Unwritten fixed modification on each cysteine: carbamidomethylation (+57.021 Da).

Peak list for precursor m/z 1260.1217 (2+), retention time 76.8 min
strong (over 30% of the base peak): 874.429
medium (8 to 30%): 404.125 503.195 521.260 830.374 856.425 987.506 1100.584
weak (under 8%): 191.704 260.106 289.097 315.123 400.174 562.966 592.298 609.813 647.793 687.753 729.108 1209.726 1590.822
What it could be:
#1 VCQDVLDVLDDFLIPNAATGESK, 90%
PTMs: only the fixed ones; Theoretical neutral mass: 2518.2261 Da; Error: +1.1 ppm; Explained intensity: 80%; Protein: 14-3-3 domain-containing protein (FUG_LOCUS257635, A0A4E9ECY4); Residues the ladder does not order: V1-C2, Q3-D4, V5-D7, L9-F12, P15-A17, T19-K23
Interpreted peaks: [(260.106, "b2"), (289.097, "int. CQ"), (404.125, "int. CQD"), (503.195, "b4"), (521.260, "y5"), (592.298, "y6"), (830.374, "b7"), (856.425, "y9-H2O"), (874.429, "y9"), (987.506, "y10"), (1100.584, "y11"), (1590.822, "y15")]

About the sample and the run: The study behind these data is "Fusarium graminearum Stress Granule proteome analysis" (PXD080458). The sample originates from Fusarium graminearum. Sample details: extract: stress granule-enriched fraction. The protease used was trypsin. The peptides were measured on Q Exactive.